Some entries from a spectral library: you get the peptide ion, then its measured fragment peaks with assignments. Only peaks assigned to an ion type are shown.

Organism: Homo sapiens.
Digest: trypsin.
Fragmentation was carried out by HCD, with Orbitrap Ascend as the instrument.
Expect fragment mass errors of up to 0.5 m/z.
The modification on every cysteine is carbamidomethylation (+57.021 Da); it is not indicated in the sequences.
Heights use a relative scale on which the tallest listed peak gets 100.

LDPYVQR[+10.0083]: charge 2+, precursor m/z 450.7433
185.10, 8 <y1>;
201.11, 17 <a2>;
229.09, 8 <b2>;
295.13, 5 <y2-18>;
313.08, 9 <y2>;
336.66, 44 <y5^2>;
412.21, 38 <y3>;
575.32, 58 <y4>;
655.31, 6 <y5-17>;
672.42, 100 <y5>;
673.35, 7 <y5 iso1>
Confidence in the match: almost certain, 99%

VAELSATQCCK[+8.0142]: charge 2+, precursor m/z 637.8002
143.09, 50 <a2>;
155.03, 28 <y1>;
171.20, 42 <b2>;
300.12, 27 <b3>;
475.10, 27 <y3>;
585.20, 25 <y4-18>;
704.30, 51 <y5>;
775.42, 25 <y6>;
862.39, 100 <y7>;
942.48, 23 <b9-18>;
960.56, 50 <b9>;
975.52, 45 <y8>;
1104.44, 43 <y9>
Confidence in the match: almost certain, 99%

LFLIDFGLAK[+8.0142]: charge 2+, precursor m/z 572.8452
120.05, 52 <immonium F>;
155.06, 4 <y1>;
226.13, 6 <y2>;
233.13, 91 <a2>;
261.09, 47 <b2>;
272.19, 4 <y5^2>;
374.28, 10 <b3>;
396.35, 8 <y4>;
469.33, 9 <b4-18>;
543.36, 34 <y5>;
544.41, 4 <y5 iso1>;
658.43, 47 <y6>;
659.47, 7 <y6 iso1>;
771.52, 62 <y7>;
884.61, 100 <y8>;
885.41, 5 <y8 iso1>;
1031.71, 16 <y9>;
1032.55, 3 <y9 iso1>
Confidence in the match: almost certain, 99%